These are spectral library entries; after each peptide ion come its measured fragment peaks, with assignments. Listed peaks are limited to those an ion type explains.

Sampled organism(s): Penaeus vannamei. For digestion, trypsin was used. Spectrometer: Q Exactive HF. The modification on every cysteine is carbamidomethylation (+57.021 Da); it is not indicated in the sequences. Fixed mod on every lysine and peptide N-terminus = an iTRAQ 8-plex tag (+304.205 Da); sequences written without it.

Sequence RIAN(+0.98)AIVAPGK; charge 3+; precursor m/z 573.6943
303.1985/58 = y3++
323.2179/30 = b3++
380.7330/100 = b4++
416.2513/33 = b5++
451.3140/67 = y1+
472.7935/59 = b6++
508.3358/42 = y2+
522.3283/31 = b7++
557.8539/13 = b8++
605.3931/57 = y3+
676.4289/16 = y4+
760.4624/20 = b4+
831.4985/24 = b5+
944.5806/23 = b6+
Assignment confidence: near certain, 98%

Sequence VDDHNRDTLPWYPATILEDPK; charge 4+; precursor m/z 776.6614
110.0717/6 = Imm-H
136.0759/23 = Imm-Y
141.1027/2 = PA-CO internal
159.0910/5 = Imm-W
169.0972/9 = PA internal
187.1439/6 = TL-CO internal
215.1391/8 = TL internal
243.1339/3 = LE internal
252.1342/22 = PAT-H2O internal
270.1451/9 = PAT internal
274.6867/14 = y2++
284.1373/5 = PW internal
358.1609/2 = LED internal
383.2297/3 = PATI internal
404.2755/5 = b1+
447.2035/4 = PWY internal
451.3136/32 = y1+
457.5687/2 = b9+++
519.3000/6 = b2+
548.3669/100 = y2+
551.9454/3 = b11+++
578.7827/2 = b7++
606.3046/4 = b12+++
629.3090/4 = b8++
634.3307/7 = b3+
663.3951/8 = y3+
676.8451/4 = b9-H2O++
685.8489/18 = b9++
734.3768/9 = b10++
792.4366/8 = y4+
827.4164/26 = b11++
899.9445/2 = b12-H2O++
905.5281/6 = y5+
908.9474/31 = b12++
1034.5106/9 = b15-H2O++
1370.6914/4 = b9+
Assignment confidence: near certain, 99%

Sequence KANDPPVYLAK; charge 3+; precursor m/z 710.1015
136.0757/5 = Imm-Y
294.1813/9 = PPV internal
369.2588/12 = b1++
404.7747/3 = b2++
451.3160/23 = y1+
457.2437/8 = PPVY internal
461.7980/12 = b3++
510.3094/3 = b4-H2O++
510.8044/5 = b4-NH3++
519.3119/100 = b4++
522.3553/17 = y2+
546.3417/13 = y7++
567.8388/10 = b5++
616.3679/3 = b6++
635.4401/7 = y3+
665.9108/3 = b7++
737.5135/3 = b1+
747.4373/3 = b8++
798.5048/10 = y4+
897.5617/3 = y5+
1037.6139/19 = b4+
1091.6715/22 = y7+
Assignment confidence: near certain, 99%

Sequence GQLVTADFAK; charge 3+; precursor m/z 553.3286
101.0711/5 = Imm-Q
288.1168/13 = TAD internal
305.2077/30 = whole tag
362.2288/8 = b1+
451.3134/100 = y1+
462.2928/8 = a2+
490.2859/56 = b2+
522.3510/39 = y2+
575.3769/7 = a3+
603.3711/52 = b3+
669.4189/11 = y3+
702.4399/23 = b4+
784.4471/10 = y4+
785.4680/9 = b5-H2O+
956.5330/5 = y6+
957.5424/5 = y6+ M+1
989.5512/15 = b7+
Assignment confidence: near certain, 99%

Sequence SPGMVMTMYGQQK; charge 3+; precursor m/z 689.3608
101.0711/17 = Imm-Q
104.0529/57 = Imm-M
136.0754/93 = Imm-Y
392.2397/67 = b1+
451.3138/100 = y1+
546.3174/20 = b3+
562.3477/28 = y2-NH3+
579.3726/23 = y2+
649.3571/12 = a4+
677.3528/71 = b4+
695.3730/20 = y9++
747.4291/7 = y4-NH3+
748.4291/8 = a5+
764.4519/40 = y4+
776.4207/58 = b5+
789.4077/11 = y11++
907.4651/18 = b6+
927.5185/23 = y5+
990.5034/22 = b7-H2O+
1008.5129/16 = b7+
Assignment confidence: near certain, 99%